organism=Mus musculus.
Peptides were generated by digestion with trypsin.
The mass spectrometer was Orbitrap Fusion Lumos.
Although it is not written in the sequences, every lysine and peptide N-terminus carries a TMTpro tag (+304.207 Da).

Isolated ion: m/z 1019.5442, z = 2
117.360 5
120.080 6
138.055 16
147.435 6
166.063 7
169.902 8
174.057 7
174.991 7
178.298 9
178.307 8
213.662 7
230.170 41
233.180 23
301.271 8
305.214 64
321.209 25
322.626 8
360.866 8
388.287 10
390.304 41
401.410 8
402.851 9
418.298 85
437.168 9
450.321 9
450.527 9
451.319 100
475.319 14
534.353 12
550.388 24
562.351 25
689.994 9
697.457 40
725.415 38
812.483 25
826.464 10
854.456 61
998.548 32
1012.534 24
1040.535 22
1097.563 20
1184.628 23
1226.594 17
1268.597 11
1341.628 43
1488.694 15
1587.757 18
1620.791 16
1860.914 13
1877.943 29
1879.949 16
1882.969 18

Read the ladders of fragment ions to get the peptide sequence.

At charge 2+, a precursor m/z of 1019.5442 gives a neutral mass of 2037.074 Da.

y ions read from the C-terminal end; the starting point is water plus a proton (19.018):
y1 451.319: +432.301 = K(+304.21)
y2 550.388: +99.069 = V
y3 697.457: +147.069 = F
y4 812.483: +115.026 = D
y ion 998.548: +186.065 = tentatively W, or A + D, or E + G, order unknown
y ion 1184.628: +186.080 = W
y ion 1620.791: +436.163 = a stretch that the mass alone does not identify
Gap between the last y ion and the whole peptide (MH+): 417.29 = L/I with the terminal +304.21

The b series is read from the N-terminus and starts from a proton (1.007):
b1 418.298: +417.291 = L/I with the terminal +304.21
b2 475.319: +57.021 = G
b3 562.351: +87.032 = S
b4 725.415: +163.064 = Y
b5 854.456: +129.041 = E
b6 1040.535: +186.079 = W
b7 1097.563: +57.028 = G
b8 1226.594: +129.031 = E
b9 1341.628: +115.034 = D
b10 1488.694: +147.066 = F
b11 1587.757: +99.063 = V
From the final b ion to the full peptide (MH+, water subtracted): 432.31 = K(+304.21)

With a calculated mass of 2037.070 Da, IGSYEWGEDFVK is the matched peptide. The masses do not tell L from I, so that choice is not read from the ladders.

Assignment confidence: confident
Peak labels:
imm. F: 120.080
cleaved tag: 305.214
a1: 390.304
b1: 418.298
internal GSYE: 437.168
y1: 451.319
b2: 475.319
a3: 534.353
y2: 550.388
b3: 562.351
y3: 697.457
b4: 725.415
y4: 812.483
a5: 826.464
b5: 854.456
y6: 998.548
b6: 1040.535
b7: 1097.563
y7: 1184.628
b8: 1226.594
b9: 1341.628
b10: 1488.694
b11: 1587.757
y11: 1620.791